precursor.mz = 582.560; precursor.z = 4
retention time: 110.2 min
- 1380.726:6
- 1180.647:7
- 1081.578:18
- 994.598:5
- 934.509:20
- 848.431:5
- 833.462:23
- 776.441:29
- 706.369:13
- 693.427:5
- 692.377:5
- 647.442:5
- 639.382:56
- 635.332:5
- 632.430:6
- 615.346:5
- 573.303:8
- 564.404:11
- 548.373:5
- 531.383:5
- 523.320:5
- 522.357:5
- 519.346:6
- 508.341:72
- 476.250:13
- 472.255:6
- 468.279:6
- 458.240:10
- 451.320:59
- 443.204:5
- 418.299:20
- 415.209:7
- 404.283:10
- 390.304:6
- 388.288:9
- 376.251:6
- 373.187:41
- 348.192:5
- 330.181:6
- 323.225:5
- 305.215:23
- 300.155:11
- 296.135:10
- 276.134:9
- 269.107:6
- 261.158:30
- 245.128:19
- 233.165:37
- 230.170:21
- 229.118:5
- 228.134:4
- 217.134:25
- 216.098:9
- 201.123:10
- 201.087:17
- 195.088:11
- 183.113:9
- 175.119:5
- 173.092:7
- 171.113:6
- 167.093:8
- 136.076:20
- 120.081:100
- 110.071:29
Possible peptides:
1. FLSQPFQVAEVFTGHMGK(+304.21) | high, 99%
Calculated mass: 2326.2105 Da; From protein: ATP synthase F(1) complex catalytic subunit beta, mitochondrial (Atp5f1b, P56480); Protein's organism: Mus musculus; Neutral mass: 2326.211 Da; Residues whose order the peaks leave open: F1-L2, F6-Q7, A9-E10
Peak labels: y1+ +K(+304.21) (451.320), y2+ +G (508.341), y3+ +M (639.382), y4+ +H (776.441), y5+ +G (833.462), y6+ +T (934.509), y7+ +F (1081.578), y8+ +V (1180.647), y10+ +AE (1380.726), b2+ +FL (261.158), b3+ +S (348.192), b4+ +Q (476.250), b5+ +P (573.303), b7+ +FQ (848.431), b3-H2O+ (330.181), b4-H2O+ (458.240), a2+ (233.165), internal GH-CO (167.093), internal VA (171.113), internal AE-CO (173.092), internal LS-H2O (183.113), internal GH (195.088), internal AE (201.087), internal LS (201.123), internal SQ (216.098), internal PF-CO (217.134), internal QV (228.134), internal EV (229.118), internal PF (245.128), internal HM (269.107), internal FQ (276.134), internal TGH (296.135), internal VAE (300.155), internal QPF (373.187), internal FTGH (443.204), internal PFQV (472.255), imm(H) (110.071), imm(F) (120.081), whole tag (305.215)

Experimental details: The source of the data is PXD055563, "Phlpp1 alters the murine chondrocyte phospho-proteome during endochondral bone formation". This sample is of Mus musculus origin. Conditions of this sample: material: chondrocytes; extract: total protein (unenriched); fraction: 05. enzyme=trypsin. Tandem mass spectra were obtained on Orbitrap Fusion Lumos.